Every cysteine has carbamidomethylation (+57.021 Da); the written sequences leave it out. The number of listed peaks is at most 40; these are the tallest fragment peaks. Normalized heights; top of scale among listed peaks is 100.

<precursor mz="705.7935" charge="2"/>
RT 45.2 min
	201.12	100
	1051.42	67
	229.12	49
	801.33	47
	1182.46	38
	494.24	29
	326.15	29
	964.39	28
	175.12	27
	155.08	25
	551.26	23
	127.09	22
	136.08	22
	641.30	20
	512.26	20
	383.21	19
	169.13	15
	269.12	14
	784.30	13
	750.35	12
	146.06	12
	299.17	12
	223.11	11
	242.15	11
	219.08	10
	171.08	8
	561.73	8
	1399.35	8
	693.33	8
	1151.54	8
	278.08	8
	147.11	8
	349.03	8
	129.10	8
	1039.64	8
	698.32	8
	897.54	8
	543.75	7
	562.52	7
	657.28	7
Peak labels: 136.08 = Y immonium, 175.12 = y1, 201.12 = a2, 219.08 = int(MS), 229.12 = b2, 383.21 = y3, 512.26 = y4, 641.30 = y5, 784.30 = y6-NH3, 801.33 = y6, 964.39 = y7, 1051.42 = y8, 1182.46 = y9
Proposed peptide: DLMSYCEEHAR
Probability correct: 99%
PTMs: only the fixed ones
Bond coverage: 8 of 10
Source protein: Guanine nucleotide-binding protein G(I)/G(S)/G(O) subunit gamma-12 (GNG12, Q9UBI6)
Location: 38-48
Precursor neutral mass: 1409.572 Da
Residues whose order the peaks leave open: D1-L2, H9-A10

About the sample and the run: Sample from Homo sapiens. Fragmented by HCD.